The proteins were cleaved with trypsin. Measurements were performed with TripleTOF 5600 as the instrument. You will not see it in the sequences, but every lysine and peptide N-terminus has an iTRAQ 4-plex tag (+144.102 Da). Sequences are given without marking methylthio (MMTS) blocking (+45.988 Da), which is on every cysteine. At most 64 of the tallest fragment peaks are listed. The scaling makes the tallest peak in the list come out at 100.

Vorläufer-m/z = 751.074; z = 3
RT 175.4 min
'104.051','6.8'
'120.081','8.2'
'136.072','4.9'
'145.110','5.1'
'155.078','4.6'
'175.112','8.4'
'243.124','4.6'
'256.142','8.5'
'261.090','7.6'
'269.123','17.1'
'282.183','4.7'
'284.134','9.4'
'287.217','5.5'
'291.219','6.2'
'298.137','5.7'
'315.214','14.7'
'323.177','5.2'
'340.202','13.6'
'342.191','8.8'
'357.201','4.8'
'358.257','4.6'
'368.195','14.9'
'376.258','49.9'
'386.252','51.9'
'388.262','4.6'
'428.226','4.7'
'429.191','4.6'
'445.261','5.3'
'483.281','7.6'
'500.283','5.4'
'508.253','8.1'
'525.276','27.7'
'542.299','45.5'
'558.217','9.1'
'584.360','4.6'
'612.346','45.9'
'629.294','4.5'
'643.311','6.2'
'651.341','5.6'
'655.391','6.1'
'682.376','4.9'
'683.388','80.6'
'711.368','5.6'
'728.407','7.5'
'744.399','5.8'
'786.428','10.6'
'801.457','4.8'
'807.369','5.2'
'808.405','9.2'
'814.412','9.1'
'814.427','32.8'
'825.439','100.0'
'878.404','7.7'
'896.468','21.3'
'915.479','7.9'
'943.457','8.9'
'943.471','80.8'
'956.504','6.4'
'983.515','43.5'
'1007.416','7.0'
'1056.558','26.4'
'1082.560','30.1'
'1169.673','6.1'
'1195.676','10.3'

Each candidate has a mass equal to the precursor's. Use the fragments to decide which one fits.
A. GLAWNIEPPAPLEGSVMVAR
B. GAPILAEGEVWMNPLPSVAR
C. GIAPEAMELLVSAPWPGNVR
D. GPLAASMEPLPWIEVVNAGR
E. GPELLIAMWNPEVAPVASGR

GIAPEAMELLVSAPWPGNVR, labeled C.

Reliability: 0.99
Annotated peaks:
825.439 → y7+
943.471 → b8+
683.388 → b6+
386.252 → b3+
612.346 → b5+
542.299 → y5+
983.515 → y9+
814.427 → b7+
1082.560 → y10+
525.276 → y5-NH3+
1056.558 → b9+
896.468 → y8+
269.123 → PGN internal
368.195 → PGNV internal
315.214 → b2+
786.428 → a7+
1195.676 → y11+
808.405 → y7-NH3+
915.479 → a8+
261.090 → ME internal
104.051 → imm(M)
655.391 → a6+
711.368 → y6-NH3+
287.217 → a2+
145.110 → cleaved tag
282.183 → IAP internal
428.226 → y4-NH3+
358.257 → a3+